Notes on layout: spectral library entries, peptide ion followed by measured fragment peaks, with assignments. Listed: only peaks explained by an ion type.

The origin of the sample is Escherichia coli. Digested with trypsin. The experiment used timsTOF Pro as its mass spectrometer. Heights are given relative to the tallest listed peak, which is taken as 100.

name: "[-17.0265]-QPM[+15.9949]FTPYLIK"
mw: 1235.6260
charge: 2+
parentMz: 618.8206
peakList:
  - {mass_to_charge: 356.125, int: 44, assignment: "b3"}
  - {mass_to_charge: 373.278, int: 10, assignment: "y3"}
  - {mass_to_charge: 475.248, int: 14, assignment: "int(TPYL)"}
  - {mass_to_charge: 503.192, int: 6, assignment: "b4"}
  - {mass_to_charge: 536.338, int: 15, assignment: "y4"}
  - {mass_to_charge: 540.241, int: 15, assignment: "b5-CH4SO"}
  - {mass_to_charge: 604.241, int: 17, assignment: "b5"}
  - {mass_to_charge: 633.392, int: 100, assignment: "y5"}
  - {mass_to_charge: 683.283, int: 8, assignment: "b6-H2O"}
  - {mass_to_charge: 734.439, int: 11, assignment: "y6"}
  - {mass_to_charge: 881.504, int: 7, assignment: "y7"}
  - {mass_to_charge: 964.548, int: 7, assignment: "y8-CH4SO"}
Assignment confidence: confident